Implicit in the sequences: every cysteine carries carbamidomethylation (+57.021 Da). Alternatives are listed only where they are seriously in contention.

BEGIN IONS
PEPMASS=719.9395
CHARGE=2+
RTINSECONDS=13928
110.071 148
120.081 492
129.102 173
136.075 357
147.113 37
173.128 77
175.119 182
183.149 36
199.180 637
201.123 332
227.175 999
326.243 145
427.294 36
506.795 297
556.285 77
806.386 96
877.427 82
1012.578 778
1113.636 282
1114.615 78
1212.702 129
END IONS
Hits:
- LLVTPLDWQLLK	fairly high, 90%
Chemical formula: C70H115N15O17; Mass error: +3.4 ppm; Bond coverage: 4 of 11; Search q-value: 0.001; Order not fixed by the main ion series: P5-L11
Labelled peaks: 129.102 y(1)-H2O, 147.113 y(1), 173.128 internal-VT-CO, 199.180 a(2), 201.123 internal-VT, 227.175 b(2), 326.243 b(3), 427.294 b(4), 506.795 y(8)²⁺, 1012.578 y(8), 1113.636 y(9), 1212.702 y(10)

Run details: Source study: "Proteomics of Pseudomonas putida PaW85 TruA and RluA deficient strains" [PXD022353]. The specimen is from Pseudomonas putida KT2440. Sample details: strain: PaW85 (KT2440 isogenic); material: whole cells; genotype: wild type; medium: M9 glucose + casamino acids; time: mid-log phase. Protease: trypsin. These spectra were measured on LTQ Orbitrap XL.